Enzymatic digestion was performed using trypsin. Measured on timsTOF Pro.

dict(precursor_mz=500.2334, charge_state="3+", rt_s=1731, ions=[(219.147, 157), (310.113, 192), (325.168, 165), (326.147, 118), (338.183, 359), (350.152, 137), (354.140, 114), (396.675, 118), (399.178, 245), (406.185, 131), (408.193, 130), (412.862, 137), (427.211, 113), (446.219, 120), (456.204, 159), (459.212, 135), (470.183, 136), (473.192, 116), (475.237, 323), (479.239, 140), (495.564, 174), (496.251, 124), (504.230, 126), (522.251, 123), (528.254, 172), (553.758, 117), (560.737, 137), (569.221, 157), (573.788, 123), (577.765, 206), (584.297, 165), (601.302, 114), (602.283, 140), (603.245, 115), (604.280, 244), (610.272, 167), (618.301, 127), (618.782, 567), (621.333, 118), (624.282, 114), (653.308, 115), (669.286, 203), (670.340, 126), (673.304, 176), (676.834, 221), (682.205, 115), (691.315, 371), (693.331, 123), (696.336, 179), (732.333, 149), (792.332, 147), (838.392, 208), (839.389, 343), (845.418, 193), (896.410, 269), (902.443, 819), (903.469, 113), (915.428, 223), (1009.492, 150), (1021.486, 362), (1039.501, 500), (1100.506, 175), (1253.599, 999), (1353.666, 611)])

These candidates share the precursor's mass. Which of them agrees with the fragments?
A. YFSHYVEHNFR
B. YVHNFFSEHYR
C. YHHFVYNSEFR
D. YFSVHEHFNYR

YVHNFFSEHYR, option B. Matched fragment ions of the b and y series: 1 for A, 6 for B, 1 for C and 1 for D.

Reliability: 99%
Peak identities: 338.183 -> y2, 475.237 -> y3, 604.280 -> y4, 691.315 -> y5, 838.392 -> y6, 618.782 -> y9++, 673.304 -> y5-H2O, 610.272 -> y9-NH3++